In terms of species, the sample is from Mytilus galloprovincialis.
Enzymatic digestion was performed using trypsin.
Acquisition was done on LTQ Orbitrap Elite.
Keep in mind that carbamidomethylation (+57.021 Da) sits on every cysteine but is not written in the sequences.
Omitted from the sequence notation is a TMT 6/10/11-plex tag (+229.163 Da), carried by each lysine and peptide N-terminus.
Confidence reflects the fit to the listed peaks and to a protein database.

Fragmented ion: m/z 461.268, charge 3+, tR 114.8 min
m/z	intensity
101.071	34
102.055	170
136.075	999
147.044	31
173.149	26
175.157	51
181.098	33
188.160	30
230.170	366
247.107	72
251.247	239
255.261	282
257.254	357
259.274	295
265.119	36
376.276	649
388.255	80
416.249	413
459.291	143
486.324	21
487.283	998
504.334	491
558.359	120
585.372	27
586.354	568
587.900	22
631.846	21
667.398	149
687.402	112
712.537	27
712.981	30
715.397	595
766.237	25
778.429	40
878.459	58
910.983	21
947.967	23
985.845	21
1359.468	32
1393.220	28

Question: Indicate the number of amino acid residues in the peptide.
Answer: Residues: 7.

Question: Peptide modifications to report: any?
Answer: Modifications to report: none.

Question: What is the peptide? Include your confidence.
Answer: WAVEYQK (prob. 99%)

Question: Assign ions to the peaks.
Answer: 101.071 -> Imm-Q; 102.055 -> Imm-E; 136.075 -> Imm-Y; 230.170 -> whole tag; 376.276 -> y1; 388.255 -> a1; 416.249 -> b1; 459.291 -> a2; 486.324 -> y2-18; 487.283 -> b2; 504.334 -> y2; 558.359 -> a3; 586.354 -> b3; 667.398 -> y3; 687.402 -> a4; 715.397 -> b4; 778.429 -> y4-18; 878.459 -> b5

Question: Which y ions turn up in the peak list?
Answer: y1, y2 and y3.